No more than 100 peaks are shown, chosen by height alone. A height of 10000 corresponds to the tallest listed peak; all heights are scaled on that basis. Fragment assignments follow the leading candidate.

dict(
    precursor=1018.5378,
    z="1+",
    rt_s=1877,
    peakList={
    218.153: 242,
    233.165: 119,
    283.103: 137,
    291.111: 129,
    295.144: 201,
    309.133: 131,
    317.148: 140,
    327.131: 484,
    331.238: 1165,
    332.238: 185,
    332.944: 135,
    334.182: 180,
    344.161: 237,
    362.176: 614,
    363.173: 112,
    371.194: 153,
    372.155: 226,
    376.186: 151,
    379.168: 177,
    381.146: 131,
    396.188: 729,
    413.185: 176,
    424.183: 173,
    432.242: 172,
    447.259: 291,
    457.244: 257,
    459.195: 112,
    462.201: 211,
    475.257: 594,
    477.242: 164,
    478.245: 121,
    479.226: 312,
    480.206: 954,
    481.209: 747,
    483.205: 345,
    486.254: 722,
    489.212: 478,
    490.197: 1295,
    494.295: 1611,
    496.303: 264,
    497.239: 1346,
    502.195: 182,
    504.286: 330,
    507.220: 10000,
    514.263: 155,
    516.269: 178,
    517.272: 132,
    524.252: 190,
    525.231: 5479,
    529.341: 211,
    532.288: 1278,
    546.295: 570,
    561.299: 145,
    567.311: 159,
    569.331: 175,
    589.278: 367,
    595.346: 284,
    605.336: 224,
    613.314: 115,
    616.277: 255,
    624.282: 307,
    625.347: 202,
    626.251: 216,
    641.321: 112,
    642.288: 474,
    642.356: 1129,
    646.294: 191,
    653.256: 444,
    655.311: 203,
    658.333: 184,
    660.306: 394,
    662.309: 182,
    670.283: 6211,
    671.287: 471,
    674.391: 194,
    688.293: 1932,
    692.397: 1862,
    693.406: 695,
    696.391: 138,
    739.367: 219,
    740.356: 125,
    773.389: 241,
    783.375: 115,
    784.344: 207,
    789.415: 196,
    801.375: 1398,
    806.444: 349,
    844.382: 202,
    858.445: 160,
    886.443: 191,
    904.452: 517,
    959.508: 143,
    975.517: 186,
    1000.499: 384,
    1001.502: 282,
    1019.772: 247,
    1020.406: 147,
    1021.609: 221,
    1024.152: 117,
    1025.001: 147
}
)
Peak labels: y2 +AK 218.153 | y3 +L 331.238 | y4 +Y 494.295 | y5 +T 595.346 | y6 +P 692.397 | y7 +N 806.444 | b3 +(pyro)-QTN 327.131 | b4 +P 424.183 | b5 +T 525.231 | b6 +Y 688.293 | b7 +L 801.375 | y6-H2O 674.391 | y7-NH3 789.415 | b5-H2O 507.220 | b6-H2O 670.283 | b7-H2O 783.375 | b7-NH3 784.344 | a4 396.188 | a5 497.239 | a6 660.306 | a7 773.389 | prec-H2O 1000.499 | PTY-H2O internal 344.161 | PTY internal 362.176 | PTYL internal 475.257 | PTYLA internal 546.295 | y3 M+1 332.238 | PTY internal M+1 363.173 | b6-H2O M+1 671.287 | y6 M+1 693.406 | prec-H2O M+1 1001.502
Putative peptide: (pyro)-QTNPTYLAK
Estimated confidence: secure
Other possibilities: -
PTMs: cyclisation to pyroglutamate on the N-terminus
Precursor error: +17.1 ppm
Matched intensity: 67%
Bond coverage: 6 of 8
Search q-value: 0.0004
Protein's organism: Homo sapiens
Order not fixed by the main ion series: Q1-T2, A8-K9

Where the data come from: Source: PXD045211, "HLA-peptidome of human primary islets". The biological material was derived from Homo sapiens. Recorded for this sample: material: pancreatic islets; clinical group: non-diabetic donor; treatment: none (untreated); extract: HLA class I-bound peptides (W6/32 immunoprecipitation). Proteolytic digestion was not part of the sample preparation. Tandem mass spectra were obtained on timsTOF SCP.